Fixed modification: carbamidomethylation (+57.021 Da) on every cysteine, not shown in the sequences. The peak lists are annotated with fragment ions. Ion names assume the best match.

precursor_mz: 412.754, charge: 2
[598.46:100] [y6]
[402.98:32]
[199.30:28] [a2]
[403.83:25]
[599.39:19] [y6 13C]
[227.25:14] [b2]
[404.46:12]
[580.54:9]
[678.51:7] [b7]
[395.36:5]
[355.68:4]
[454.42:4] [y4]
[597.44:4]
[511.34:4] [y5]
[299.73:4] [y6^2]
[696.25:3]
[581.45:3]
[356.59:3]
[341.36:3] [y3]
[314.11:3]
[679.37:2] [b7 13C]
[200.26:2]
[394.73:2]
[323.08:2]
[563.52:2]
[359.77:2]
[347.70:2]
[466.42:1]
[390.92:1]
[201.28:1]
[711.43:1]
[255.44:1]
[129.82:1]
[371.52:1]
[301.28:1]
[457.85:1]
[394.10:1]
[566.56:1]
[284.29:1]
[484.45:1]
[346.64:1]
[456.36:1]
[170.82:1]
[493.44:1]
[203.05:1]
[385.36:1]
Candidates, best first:
#1 LISGIGHK - 99%
Chemical formula: C37H65N11O10
Share of listed intensity explained: 57%
Bonds covered: 5 of 7
Order not fixed by the main ion series: G6-H7

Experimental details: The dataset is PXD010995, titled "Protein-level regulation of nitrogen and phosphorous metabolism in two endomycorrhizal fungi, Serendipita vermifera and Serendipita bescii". The sample derives from Serendipita vermifera MAFF 305830. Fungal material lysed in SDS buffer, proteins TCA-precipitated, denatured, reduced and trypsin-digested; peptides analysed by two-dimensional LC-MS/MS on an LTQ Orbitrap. Recorded for this sample: method: 2D LC-MS/MS, LTQ Orbitrap. The sample was digested using trypsin. Low-resolution MS/MS; allow 0.5 m/z on fragment masses.